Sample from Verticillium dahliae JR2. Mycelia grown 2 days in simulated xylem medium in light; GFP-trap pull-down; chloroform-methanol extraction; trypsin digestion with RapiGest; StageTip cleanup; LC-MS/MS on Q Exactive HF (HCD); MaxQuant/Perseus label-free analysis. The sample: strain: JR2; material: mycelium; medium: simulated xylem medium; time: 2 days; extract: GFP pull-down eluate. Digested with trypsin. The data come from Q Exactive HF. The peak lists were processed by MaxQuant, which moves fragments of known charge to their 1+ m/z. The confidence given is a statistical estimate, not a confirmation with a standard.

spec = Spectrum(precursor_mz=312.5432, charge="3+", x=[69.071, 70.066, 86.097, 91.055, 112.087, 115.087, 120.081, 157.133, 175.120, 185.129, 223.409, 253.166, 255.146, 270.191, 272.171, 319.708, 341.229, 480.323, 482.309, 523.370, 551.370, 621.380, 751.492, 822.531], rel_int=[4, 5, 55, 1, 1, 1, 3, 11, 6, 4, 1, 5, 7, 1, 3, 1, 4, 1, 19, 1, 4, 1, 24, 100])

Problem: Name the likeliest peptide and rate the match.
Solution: IALRPIPR, 0.99

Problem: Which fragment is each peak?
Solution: immonium P (70.066), immonium L/I (86.097), immonium R-NH3 (112.087), a2 (157.133), y1 (175.120), b2 (185.129), y2-NH3 (255.146), int. LR (270.191), y2 (272.171), y5^2 (319.708), int. ALR (341.229), y4 (482.309), a5 (523.370), b5 (551.370), y5-NH3 (621.380), y6 (751.492), y7 (822.531)

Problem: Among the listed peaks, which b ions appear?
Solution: b2 and b5.

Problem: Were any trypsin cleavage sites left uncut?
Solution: None were missed.